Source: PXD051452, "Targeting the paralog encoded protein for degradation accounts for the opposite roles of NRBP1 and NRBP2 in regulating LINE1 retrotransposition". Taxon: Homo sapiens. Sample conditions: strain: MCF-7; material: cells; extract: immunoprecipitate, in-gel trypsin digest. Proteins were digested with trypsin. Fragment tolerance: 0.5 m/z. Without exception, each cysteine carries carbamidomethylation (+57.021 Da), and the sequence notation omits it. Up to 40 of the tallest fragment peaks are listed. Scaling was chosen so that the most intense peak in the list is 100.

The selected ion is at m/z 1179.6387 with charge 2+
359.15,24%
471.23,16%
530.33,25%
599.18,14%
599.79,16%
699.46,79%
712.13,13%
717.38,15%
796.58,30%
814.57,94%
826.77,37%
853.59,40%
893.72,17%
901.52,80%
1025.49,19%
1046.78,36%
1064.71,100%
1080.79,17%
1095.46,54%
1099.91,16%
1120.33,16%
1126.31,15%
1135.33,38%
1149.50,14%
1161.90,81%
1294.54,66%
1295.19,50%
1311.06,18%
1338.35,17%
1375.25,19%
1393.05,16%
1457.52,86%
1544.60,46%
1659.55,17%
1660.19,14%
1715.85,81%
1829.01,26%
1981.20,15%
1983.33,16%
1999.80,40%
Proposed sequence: (+26.02)-TAAFLLPILSQIYSDGPGEALR
Assignment confidence: possible
Neutral mass: 2357.263 Da
Annotation: 1064.71: y10 | 814.57: y8 | 1715.85: y16 | 901.52: y9 | 699.46: y7 | 1294.54: b12 | 1999.80: b19 | 853.59: b8 | 1829.01: y17 | 530.33: b5 | 359.15: y3 | 1025.49: a10 | 1080.79: y20^2+ | 471.23: y4-NH3 | 1660.19: b15